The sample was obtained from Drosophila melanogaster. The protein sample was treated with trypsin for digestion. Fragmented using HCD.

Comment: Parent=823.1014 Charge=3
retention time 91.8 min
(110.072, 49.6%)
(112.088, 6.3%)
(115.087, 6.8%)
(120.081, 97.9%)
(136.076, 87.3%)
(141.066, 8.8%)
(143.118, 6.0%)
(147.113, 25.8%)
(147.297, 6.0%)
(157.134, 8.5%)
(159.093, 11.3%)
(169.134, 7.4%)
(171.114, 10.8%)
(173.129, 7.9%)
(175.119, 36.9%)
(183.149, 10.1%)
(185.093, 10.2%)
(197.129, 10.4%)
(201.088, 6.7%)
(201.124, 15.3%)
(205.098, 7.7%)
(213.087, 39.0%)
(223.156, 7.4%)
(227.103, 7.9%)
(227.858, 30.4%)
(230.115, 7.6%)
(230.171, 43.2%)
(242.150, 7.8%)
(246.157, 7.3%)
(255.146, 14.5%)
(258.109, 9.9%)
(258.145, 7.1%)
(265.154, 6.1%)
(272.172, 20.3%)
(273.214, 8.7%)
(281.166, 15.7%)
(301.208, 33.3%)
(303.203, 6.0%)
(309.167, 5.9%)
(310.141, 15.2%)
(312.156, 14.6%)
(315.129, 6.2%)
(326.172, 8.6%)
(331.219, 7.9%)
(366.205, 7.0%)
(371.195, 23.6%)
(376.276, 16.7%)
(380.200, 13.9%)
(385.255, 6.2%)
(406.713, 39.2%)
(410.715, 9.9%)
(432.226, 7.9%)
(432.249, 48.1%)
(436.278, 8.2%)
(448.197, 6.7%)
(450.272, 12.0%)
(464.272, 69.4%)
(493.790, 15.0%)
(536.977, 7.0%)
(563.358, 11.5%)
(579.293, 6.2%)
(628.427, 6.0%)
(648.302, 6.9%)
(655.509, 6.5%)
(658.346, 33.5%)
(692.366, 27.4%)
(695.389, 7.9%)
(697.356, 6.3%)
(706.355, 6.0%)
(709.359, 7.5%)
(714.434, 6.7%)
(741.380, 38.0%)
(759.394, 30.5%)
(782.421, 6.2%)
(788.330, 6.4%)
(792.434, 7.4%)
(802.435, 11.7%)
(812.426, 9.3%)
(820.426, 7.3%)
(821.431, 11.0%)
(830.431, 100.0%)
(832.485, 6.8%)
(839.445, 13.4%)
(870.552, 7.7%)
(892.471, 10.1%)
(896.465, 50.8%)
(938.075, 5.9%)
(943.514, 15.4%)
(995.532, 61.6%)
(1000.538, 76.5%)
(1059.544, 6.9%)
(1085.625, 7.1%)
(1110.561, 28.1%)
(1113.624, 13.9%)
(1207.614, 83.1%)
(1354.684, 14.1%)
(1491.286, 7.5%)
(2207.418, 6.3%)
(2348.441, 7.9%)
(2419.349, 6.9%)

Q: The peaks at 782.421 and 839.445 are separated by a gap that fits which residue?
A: Gap 57.024: glycine (G), residue mass 57.021.

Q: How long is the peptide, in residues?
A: It contains 21 residues.

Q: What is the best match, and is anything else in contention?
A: (+229.16)-AMPETAIGLFPDVGGSYFLPR - 99%

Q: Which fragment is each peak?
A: 112.088 imm. R-NH3 | 120.081 imm. F | 136.076 imm. Y | 143.118 int IG-CO | 171.114 int IG | 175.119 y1 | 185.093 int PD-CO | 213.087 int PD | 227.103 int PE | 230.171 tag ion | 242.150 int AIG | 255.146 y2-NH3 | 272.172 y2 | 273.214 a1 | 301.208 b1 | 312.156 int PDV | 385.255 y3 | 432.249 b2 | 658.346 b4 | 695.389 y5 | 741.380 b5-H2O | 759.394 b5 | 782.421 y6 | 802.435 a6 | 812.426 b6-H2O | 821.431 y7-H2O | 830.431 b6 | 839.445 y7 | 896.465 y8 | 943.514 b7 | 995.532 y9 | 1000.538 b8 | 1085.625 a9 | 1110.561 y10 | 1113.624 b9 | 1207.614 y11 | 1354.684 y12

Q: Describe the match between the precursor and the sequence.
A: Theoretical m/z 823.1013; mass error +0.1 ppm.

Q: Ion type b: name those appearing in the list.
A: b1, b2, b4, b5, b6, b7, b8 and b9.